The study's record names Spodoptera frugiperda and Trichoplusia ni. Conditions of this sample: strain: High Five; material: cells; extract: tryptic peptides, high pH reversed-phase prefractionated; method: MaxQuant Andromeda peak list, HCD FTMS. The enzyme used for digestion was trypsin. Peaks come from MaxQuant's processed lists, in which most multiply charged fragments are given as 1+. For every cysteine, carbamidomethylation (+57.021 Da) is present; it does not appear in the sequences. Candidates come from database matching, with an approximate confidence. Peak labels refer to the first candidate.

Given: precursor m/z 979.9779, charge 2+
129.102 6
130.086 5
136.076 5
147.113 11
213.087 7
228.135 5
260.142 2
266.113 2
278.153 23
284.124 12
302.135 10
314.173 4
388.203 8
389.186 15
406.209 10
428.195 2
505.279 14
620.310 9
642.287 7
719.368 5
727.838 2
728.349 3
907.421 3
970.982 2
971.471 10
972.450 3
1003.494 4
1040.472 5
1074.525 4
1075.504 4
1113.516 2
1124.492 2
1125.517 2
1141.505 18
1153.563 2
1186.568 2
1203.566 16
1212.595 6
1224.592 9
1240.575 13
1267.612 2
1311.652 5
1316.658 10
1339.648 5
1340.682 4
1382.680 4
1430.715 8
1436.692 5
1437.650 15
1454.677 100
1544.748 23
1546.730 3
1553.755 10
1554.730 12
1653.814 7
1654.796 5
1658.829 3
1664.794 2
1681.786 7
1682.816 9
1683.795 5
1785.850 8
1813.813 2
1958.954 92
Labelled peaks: 147.113 is y1 +K; 278.153 is y2 +M; 406.209 is y3 +Q; 505.279 is y4 +V; 620.310 is y5 +D; 719.368 is y6 +V; 1203.566 is y10; 1316.658 is y11 +L; 1430.715 is y12 +N; 1544.748 is y13 +N; 302.135 is b3 +ETA; 907.421 is b8; 1141.505 is b10 +AY; 1240.575 is b11 +V; 1339.648 is b12 +V; 1454.677 is b13 +D; 1553.755 is b14 +V; 1681.786 is b15 +Q; 129.102 is y1-H2O; 130.086 is y1-NH3; 260.142 is y2-H2O; 388.203 is y3-H2O; 389.186 is y3-NH3; 213.087 is b2-H2O; 284.124 is b3-H2O; 1124.492 is b10-NH3; 1436.692 is b13-H2O; 1437.650 is b13-NH3; 1664.794 is b15-NH3; 1113.516 is a10; 1212.595 is a11; 1311.652 is a12; 1653.814 is a15; 970.982 is parent-H2O++; 971.471 is parent-NH3++; 1958.954 is parent; 228.135 is int. LN; 314.173 is int. VVD; 136.076 is Y immonium
Proposed sequence: ETALNNLEAYVVDVQMK and a sodium ion in place of a proton (+21.982 Da), position not fixed by the fragments
How sure: 0.90